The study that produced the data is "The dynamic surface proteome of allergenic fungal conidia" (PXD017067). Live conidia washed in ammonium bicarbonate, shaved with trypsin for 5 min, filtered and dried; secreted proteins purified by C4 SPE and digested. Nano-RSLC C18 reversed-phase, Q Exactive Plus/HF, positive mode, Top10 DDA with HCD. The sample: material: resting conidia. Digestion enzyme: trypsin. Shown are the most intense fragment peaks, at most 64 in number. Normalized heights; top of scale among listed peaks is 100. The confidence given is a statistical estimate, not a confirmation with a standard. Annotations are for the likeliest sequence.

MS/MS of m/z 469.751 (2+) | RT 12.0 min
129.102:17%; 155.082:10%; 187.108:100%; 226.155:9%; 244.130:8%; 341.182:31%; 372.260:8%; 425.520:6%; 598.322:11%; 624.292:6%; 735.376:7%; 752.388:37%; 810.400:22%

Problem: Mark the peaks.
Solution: 187.108 (y2), 244.130 (y3), 341.182 (y4), 810.400 (y8), 226.155 (b2), 598.322 (b5), 752.388 (b7), 735.376 (b7-NH3), 155.082 (internal PG)

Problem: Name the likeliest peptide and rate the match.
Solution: KPKEDPGPA 99%